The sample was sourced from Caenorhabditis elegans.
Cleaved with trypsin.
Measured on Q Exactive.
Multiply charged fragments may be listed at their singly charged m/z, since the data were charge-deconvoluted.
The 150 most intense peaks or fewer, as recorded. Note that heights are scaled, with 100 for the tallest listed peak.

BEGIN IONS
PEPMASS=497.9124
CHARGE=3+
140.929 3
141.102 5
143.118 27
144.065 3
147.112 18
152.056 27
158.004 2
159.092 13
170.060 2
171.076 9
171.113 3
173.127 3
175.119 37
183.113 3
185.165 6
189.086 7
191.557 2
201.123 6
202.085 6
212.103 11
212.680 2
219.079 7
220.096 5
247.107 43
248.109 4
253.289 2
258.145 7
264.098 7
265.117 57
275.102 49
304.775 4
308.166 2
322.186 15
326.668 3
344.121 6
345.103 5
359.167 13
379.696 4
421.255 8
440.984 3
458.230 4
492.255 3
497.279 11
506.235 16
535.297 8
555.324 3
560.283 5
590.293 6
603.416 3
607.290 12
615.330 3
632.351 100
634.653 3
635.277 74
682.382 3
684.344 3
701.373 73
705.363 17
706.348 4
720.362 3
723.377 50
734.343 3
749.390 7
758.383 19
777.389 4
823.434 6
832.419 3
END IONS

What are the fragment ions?
147.11 is y(1), 159.09 is imm. W, 258.15 is y(2)-NH3, 359.17 is b(3), 379.70 is y(6)++, 506.24 is b(4), 590.29 is y(4), 635.28 is b(5), 706.35 is a(6), 734.34 is b(6), 758.38 is y(6)

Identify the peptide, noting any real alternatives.
RSDFEVPAWEQK
Posterior probability: 99%